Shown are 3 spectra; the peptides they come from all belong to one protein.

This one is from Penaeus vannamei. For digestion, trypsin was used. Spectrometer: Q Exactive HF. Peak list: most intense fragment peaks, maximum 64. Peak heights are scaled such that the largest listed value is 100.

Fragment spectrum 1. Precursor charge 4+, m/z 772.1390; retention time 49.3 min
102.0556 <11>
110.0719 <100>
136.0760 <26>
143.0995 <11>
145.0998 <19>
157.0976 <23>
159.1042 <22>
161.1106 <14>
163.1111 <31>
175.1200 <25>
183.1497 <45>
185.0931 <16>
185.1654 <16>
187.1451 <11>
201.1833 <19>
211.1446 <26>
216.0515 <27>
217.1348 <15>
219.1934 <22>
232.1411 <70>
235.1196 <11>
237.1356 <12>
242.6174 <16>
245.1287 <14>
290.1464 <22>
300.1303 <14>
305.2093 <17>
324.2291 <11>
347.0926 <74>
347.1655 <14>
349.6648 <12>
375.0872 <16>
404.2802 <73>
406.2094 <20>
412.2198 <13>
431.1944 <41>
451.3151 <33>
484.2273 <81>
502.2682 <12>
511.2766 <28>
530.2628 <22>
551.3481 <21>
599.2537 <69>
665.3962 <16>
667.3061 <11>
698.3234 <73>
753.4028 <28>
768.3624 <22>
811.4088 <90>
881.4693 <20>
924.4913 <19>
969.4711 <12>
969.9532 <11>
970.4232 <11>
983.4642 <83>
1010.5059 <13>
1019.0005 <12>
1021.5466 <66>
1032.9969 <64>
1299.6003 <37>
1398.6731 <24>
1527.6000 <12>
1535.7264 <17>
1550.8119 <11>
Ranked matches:
  (itraq8)-VFNTDESSDVHPFGEVPILVDHDGR 99%
Marked peaks: {"E immonium": 102.0556, "H immonium": 110.0719, "y1": 175.1200, "PI-28 internal": 183.1497, "PI internal": 211.1446, "PF-28 internal": 217.1348, "y2": 232.1411, "HP internal": 235.1196, "VH internal": 237.1356, "y4^2": 242.6174, "PF internal": 245.1287, "y5^2": 300.1303, "PIL internal": 324.2291, "y3": 347.1655, "y6^2": 349.6648, "b1": 404.2802, "y7^2": 406.2094, "PFGE internal": 431.1944, "y4": 484.2273, "y9-18^2": 502.2682, "y9^2": 511.2766, "PFGEV internal": 530.2628, "b2": 551.3481, "y5": 599.2537, "b3": 665.3962, "y6": 698.3234, "b11^2": 768.3624, "y7": 811.4088, "b5": 881.4693, "y8": 924.4913, "b15^2": 983.4642, "b6": 1010.5059, "y9": 1021.5466, "b16^2": 1032.9969, "b9": 1299.6003, "b10": 1398.6731, "b11": 1535.7264, "y14": 1550.8119}

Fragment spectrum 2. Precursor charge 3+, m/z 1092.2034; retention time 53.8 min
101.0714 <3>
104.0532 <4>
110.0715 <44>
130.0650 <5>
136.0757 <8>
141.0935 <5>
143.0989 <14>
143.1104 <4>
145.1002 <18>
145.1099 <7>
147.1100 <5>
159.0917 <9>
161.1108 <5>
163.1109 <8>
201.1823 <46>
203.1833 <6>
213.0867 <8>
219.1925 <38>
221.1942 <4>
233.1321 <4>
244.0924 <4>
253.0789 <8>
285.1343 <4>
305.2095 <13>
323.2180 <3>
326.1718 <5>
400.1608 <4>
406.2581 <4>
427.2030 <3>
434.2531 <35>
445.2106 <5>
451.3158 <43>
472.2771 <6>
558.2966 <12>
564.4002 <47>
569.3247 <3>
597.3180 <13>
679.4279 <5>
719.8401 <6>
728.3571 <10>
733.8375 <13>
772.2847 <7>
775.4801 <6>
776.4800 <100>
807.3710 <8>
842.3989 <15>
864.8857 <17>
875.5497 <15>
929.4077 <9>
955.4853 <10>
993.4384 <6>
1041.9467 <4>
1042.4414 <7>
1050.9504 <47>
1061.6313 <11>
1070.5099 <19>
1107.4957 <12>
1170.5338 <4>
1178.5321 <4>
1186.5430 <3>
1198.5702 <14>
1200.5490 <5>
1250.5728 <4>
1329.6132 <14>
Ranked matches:
  (itraq8)-EYMNIDQMHFDEQDIWVPDIK(itraq8) 99%
Marked peaks: {"Q immonium": 101.0714, "M immonium": 104.0532, "H immonium": 110.0715, "Y immonium": 136.0757, "W immonium": 159.0917, "PD internal": 213.0867, "DQ internal": 244.0924, "HF internal": 285.1343, "cleaved tag": 305.2095, "PDI internal": 326.1718, "HFD internal": 400.1608, "a1": 406.2581, "b1": 434.2531, "y1": 451.3158, "y2": 564.4002, "a2": 569.3247, "b2": 597.3180, "y3": 679.4279, "b3": 728.3571, "b9^2": 733.8375, "y4": 776.4800, "b10^2": 807.3710, "b4": 842.3989, "b11^2": 864.8857, "y5": 875.5497, "b12^2": 929.4077, "b5": 955.4853, "b13^2": 993.4384, "b14-18^2": 1041.9467, "b14-17^2": 1042.4414, "b14^2": 1050.9504, "y6": 1061.6313, "b6": 1070.5099, "b15^2": 1107.4957, "b7": 1198.5702, "b8": 1329.6132}

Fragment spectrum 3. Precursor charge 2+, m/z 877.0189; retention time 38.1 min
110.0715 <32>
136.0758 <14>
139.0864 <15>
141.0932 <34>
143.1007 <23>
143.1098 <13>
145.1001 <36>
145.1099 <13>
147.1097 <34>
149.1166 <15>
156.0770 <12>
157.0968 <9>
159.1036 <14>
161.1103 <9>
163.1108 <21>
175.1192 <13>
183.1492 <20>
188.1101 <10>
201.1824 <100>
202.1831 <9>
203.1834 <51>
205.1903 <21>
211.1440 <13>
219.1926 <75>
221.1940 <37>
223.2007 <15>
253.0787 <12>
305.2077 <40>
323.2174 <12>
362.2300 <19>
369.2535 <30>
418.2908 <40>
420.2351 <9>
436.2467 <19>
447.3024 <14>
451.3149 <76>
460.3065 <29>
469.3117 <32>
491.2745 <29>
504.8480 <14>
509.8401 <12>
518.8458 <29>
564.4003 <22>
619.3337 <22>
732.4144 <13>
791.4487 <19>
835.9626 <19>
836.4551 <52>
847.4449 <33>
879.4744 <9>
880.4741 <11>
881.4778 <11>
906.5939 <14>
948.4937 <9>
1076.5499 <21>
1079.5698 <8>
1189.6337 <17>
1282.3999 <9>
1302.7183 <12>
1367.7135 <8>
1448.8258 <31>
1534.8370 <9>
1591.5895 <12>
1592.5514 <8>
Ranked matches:
  (itraq8)-GEQLDTQLLK(itraq8) 99%
Marked peaks: {"b1": 362.2300, "y1": 451.3149, "b2": 491.2745, "y2": 564.4003, "b3": 619.3337, "b4": 732.4144, "b5": 847.4449, "y5": 906.5939, "b6": 948.4937, "b7": 1076.5499, "b8": 1189.6337, "b9": 1302.7183}

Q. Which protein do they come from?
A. Putative acetylcholine receptor subunit alpha-type acr-16-like (C7M84_024377, A0A3R7QXW0).

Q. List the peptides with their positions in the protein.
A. EYMNIDQMHFDEQDIWVPDIK (90-110), VFNTDESSDVHPFGEVPILVDHDGR (111-135), GEQLDTQLLK (173-182).

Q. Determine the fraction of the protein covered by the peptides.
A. 56 of 420 residues, which is 13%.